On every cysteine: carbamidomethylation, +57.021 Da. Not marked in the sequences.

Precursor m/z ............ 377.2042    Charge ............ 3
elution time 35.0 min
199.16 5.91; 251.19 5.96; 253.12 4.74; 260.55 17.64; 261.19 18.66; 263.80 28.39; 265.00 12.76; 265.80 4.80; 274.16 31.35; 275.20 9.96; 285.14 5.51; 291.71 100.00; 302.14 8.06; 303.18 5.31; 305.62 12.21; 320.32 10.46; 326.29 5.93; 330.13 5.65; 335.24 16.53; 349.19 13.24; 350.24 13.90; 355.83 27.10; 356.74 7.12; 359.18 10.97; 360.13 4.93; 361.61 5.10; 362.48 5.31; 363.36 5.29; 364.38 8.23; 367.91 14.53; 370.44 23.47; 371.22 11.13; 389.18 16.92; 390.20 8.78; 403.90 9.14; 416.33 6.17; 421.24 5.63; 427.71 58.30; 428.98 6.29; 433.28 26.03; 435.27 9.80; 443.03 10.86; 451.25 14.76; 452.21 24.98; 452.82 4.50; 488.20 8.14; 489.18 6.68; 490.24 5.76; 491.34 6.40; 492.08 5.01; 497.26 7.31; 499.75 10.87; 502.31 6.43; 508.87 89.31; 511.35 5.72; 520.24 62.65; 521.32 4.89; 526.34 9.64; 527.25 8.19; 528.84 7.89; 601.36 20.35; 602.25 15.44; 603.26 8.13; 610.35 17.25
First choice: ILHFVSGDGGK
P(correct): 0.99
Alternative assignments: n/a
Modifications: none
Chemical formula: C51H80N14O15
Monoisotopic mass: 1128.5928 Da
Protein's organism: Staphylococcus aureus
Stretches of unproven order: G7-D8, G9-K11
Fragment ions:
199.16,a2
260.55,y6(2+)
261.19,y3
305.62,b5(2+)
349.19,b6(2+)
359.18,y4-NH3
364.38,b3
433.28,y5
435.27,b8(2+)
452.21,y9(2+)
508.87,y10(2+)
511.35,b4
520.24,y6
521.32,y6 13C
610.35,b5

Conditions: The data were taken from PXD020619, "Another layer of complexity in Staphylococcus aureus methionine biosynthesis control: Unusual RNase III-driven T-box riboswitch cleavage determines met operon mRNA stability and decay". The sample is from Staphylococcus aureus subsp. aureus str. Newman. Protease used: trypsin. Fragmentation was carried out by CID. Fragment tolerance: 0.5 m/z.